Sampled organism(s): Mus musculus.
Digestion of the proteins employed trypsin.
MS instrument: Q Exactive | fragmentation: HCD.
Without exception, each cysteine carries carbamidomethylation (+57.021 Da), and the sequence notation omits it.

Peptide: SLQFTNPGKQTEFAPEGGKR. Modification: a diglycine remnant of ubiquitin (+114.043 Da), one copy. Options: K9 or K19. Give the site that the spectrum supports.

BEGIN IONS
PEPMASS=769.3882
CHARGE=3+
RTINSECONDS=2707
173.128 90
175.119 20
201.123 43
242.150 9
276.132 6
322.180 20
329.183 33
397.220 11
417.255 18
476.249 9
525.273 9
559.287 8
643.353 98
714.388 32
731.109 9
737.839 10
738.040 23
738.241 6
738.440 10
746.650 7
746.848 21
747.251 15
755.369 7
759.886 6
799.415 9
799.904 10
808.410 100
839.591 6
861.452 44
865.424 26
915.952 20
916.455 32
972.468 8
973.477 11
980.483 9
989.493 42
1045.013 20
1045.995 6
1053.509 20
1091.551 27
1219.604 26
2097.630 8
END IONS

ion(s): y6 at 643.353, y7 at 714.388 and y8 at 861.452 | fits: K9 | does not fit: K19. The location is K9: SLQFTNPGK(+114.04)QTEFAPEGGKR.

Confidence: near certain, 99%
Peak assignments: 173.128 is a2, 175.119 is y1, 201.123 is b2, 242.150 is int LQ, 276.132 is int QF, 322.180 is y6++, 329.183 is b3, 397.220 is int PGK(+114.04), 417.255 is y4, 476.249 is b4, 559.287 is b5-H2O, 643.353 is y6, 714.388 is y7, 755.369 is int PGK(+114.04)QTE, 759.886 is y13++, 799.415 is y14-H2O++, 799.904 is y14-NH3++, 808.410 is y14++, 861.452 is y8, 865.424 is y15++, 915.952 is y16++, 916.455 is y16++ isotope, 973.477 is y9-NH3, 980.483 is y17-H2O++, 989.493 is y17++, 1045.013 is y18-NH3++, 1053.509 is y18++, 1091.551 is y10, 1219.604 is y11